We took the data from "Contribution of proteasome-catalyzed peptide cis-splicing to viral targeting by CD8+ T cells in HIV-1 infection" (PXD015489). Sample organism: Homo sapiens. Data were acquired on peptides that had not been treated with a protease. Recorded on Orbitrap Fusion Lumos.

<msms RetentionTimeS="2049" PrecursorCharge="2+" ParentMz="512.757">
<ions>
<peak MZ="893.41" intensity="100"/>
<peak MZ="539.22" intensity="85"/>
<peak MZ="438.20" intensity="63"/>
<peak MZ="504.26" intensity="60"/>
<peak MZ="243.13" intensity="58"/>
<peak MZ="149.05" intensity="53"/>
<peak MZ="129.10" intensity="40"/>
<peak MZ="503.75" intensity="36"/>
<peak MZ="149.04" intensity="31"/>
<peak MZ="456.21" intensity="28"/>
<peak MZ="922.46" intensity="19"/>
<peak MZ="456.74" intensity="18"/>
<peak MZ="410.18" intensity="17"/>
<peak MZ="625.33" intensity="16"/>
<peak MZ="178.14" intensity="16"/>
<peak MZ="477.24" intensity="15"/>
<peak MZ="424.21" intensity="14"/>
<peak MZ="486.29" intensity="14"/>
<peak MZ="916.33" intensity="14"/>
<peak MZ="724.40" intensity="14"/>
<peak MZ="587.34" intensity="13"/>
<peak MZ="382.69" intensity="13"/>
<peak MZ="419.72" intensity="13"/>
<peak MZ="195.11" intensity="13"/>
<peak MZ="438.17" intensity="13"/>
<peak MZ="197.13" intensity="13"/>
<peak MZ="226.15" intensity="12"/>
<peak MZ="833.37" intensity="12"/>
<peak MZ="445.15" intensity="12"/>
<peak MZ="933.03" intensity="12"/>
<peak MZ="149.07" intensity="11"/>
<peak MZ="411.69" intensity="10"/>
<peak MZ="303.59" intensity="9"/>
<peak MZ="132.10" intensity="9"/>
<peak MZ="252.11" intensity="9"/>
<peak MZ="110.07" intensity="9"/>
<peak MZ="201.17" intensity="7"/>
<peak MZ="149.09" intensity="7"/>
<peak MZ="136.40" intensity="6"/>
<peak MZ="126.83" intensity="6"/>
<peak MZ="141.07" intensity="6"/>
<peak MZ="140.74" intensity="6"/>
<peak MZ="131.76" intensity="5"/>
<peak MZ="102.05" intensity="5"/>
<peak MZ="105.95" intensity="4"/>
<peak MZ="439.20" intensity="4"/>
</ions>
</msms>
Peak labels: y1 +L at 132.10; y4 +PKE at 486.29; y5 +T at 587.34; y6 +H at 724.40; y7(2+) +N at 419.72; y8(2+) +D at 477.24; b4 at 438.17; b5 +T at 539.22; b7(2+) +PK at 382.69; b8 +E at 893.41; y2-18 at 243.13; b8-18(2+) at 438.20; a4 at 410.18; prec-18(2+) at 503.75; internal PK at 226.15; internal NH at 252.11; imm(E) at 102.05; imm(H) at 110.07
Proposed peptide: ADNHTPKEL (high)
Modified residues: none | Monoisotopic mass: 1023.4985 Da | Intensity explained: 52% | Bond coverage: 7 of 8 | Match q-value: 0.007 | Protein's organism: Homo sapiens | Residues the ladder does not order: P6-K7